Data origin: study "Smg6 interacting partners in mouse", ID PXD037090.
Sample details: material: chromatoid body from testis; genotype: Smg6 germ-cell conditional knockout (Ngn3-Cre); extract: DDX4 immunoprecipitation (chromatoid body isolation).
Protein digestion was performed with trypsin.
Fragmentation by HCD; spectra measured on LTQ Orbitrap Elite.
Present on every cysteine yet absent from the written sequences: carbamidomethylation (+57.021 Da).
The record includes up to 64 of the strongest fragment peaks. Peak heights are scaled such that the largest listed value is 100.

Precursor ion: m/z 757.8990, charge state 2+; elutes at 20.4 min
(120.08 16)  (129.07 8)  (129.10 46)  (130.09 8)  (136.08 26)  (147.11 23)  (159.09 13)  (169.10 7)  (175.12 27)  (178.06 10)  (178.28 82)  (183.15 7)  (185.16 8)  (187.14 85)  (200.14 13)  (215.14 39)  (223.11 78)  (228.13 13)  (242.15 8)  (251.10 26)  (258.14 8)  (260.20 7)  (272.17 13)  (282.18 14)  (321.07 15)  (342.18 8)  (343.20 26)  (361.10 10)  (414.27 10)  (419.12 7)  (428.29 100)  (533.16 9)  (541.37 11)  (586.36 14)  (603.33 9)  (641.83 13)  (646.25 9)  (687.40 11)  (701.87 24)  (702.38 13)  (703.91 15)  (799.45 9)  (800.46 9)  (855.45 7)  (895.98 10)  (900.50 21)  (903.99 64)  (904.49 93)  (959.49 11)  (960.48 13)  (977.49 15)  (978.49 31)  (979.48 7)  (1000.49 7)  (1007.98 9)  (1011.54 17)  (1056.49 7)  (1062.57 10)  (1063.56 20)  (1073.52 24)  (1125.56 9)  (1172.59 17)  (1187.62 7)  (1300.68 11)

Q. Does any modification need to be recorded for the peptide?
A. No modification to report.

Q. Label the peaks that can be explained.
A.
147.11 → y1
260.20 → y2
428.29 → y4
541.37 → y5
799.45 → y7
959.49 → y8
1073.52 → y9
1172.59 → y10
215.14 → b2
343.20 → b3
129.10 → y1-H2O
130.09 → y1-NH3
1056.49 → y9-NH3
641.83 → y11-H2O++
187.14 → a2
282.18 → IPA internal
342.18 → QVN internal
419.12 → CEE internal
533.16 → NCEE internal

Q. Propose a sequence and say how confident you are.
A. TLQVNCEEIPALK
P(correct): 99%